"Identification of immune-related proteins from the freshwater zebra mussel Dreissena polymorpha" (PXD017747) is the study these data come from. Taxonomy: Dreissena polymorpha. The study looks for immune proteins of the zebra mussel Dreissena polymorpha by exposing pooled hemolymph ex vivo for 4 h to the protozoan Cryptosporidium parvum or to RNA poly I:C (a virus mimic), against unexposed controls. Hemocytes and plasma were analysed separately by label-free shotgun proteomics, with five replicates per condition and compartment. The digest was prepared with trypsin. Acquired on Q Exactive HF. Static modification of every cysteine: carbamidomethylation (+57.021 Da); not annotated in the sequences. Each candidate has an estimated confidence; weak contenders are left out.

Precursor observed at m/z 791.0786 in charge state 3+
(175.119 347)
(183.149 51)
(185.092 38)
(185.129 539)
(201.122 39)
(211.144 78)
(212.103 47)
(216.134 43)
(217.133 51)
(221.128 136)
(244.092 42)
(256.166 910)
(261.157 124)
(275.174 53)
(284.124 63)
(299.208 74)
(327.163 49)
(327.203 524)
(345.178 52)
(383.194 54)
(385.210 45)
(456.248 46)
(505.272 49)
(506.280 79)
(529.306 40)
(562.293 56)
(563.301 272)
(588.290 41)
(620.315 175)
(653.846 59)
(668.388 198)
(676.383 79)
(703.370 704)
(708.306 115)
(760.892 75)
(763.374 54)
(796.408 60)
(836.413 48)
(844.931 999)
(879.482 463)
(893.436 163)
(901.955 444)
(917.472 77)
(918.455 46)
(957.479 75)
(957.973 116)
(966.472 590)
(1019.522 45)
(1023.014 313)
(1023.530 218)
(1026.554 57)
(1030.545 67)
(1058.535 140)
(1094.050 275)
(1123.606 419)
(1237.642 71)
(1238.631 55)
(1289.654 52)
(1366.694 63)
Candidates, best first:
* AIAAIENPADVCVISARPYGQR [secure]
Mods: only the fixed ones | Error: +1.1 ppm | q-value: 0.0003 | Source protein: Small ribosomal subunit protein uS2 (DPMN_026449, A0A9D4REK5) | Residues: 64-85 | Residues whose order the peaks leave open: A1-I2, I5-E6, C12-R17, P18-Q21
Peak labels:
844.93	y15^2
256.17	b3
703.37	y12^2
185.13	b2
327.20	b4
901.96	y16^2
175.12	y1
1023.01	y18^2
1094.05	y20^2
620.32	y5
893.44	y16-NH3^2
1058.54	y19^2
957.97	y17-NH3^2
917.47	y8-NH3
957.48	y17-H2O^2
760.89	y13^2
299.21	a4
1030.55	y9-NH3
284.12	PAD internal
796.41	y14^2
653.85	y11^2
383.19	PADV internal
1289.65	y11-NH3
836.41	y15-NH3^2
212.10	NP internal
385.21	AAIE internal
244.09	EN internal
201.12	IS internal